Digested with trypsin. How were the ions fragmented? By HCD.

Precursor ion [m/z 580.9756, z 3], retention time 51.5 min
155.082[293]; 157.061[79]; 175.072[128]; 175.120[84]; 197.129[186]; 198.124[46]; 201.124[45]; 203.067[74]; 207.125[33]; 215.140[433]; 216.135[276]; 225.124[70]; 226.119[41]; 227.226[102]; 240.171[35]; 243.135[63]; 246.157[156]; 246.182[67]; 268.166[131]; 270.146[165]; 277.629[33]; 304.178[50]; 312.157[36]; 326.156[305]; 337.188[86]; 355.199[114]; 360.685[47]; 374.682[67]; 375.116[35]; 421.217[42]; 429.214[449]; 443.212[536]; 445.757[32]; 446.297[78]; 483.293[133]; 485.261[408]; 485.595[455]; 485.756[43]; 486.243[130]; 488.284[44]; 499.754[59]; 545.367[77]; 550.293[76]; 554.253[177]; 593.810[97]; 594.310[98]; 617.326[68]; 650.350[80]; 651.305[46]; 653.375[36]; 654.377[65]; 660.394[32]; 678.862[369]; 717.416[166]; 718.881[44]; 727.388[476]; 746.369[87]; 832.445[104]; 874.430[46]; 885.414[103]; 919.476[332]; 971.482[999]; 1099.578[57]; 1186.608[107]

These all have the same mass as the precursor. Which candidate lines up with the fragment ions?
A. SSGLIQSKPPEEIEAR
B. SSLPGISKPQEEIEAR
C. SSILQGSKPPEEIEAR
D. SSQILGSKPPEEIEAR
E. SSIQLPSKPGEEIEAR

B, SSLPGISKPQEEIEAR. Matches (b and y ions) = 6 for A, 16 for B, 7 for C, 6 for D and 7 for E.

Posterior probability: 99%
Identified fragments: b2-H2O+ (157.061), b2+ (175.072), y1+ (175.120), y2+ (246.157), internal-LPG (268.166), b3-H2O+ (270.146), internal-SLPG (355.199), internal-EIEA (443.212), internal-PGISK (483.293), y13+++ (485.261), y13+++ iso1 (485.595), y8++ (486.243), y4+ (488.284), y9++ (550.293), y10++ (593.810), y10++ iso1 (594.310), y5+ (617.326), y11++ (650.350), y12++ (678.862), y13-NH3++ (718.881), y13++ (727.388), y6+ (746.369), y7+ (874.430), y8+ (971.482), y9+ (1099.578), y10+ (1186.608)